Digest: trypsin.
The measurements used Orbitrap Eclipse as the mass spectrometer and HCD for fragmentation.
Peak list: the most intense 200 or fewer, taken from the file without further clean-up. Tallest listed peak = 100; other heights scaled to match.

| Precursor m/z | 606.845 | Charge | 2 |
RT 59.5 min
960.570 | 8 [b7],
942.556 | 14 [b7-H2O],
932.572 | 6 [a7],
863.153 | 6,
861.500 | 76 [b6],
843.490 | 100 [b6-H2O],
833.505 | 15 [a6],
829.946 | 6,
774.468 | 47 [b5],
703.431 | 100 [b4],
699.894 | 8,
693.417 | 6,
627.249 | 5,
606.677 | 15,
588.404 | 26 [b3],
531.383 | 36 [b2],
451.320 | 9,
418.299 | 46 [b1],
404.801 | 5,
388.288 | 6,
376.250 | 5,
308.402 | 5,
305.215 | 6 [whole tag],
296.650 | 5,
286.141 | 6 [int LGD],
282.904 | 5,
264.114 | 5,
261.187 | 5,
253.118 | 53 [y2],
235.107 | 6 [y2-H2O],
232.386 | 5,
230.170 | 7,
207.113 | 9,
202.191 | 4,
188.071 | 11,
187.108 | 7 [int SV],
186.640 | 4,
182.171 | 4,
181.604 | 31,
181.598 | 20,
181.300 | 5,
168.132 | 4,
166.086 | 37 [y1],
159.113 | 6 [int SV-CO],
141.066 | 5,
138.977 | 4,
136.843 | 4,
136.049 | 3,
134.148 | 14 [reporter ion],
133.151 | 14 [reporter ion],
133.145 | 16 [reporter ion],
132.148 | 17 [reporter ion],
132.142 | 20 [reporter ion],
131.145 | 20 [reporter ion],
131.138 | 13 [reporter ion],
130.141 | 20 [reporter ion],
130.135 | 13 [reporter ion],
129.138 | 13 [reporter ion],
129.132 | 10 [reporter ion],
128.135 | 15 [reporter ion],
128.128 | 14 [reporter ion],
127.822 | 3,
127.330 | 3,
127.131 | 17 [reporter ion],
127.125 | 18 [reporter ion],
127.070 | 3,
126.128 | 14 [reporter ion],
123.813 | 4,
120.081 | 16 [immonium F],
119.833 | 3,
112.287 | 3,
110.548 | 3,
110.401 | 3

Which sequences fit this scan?
[+304.2071]-LLGDASVSF
ID confidence: 99%

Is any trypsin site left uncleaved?
No.

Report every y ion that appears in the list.
y1 and y2.

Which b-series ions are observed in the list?
b1, b2, b3, b4, b5, b6 and b7.

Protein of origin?
Fumarate hydratase, mitochondrial (Fh, P97807), residues 419 to 427; it is shared, with other genes numbering 1.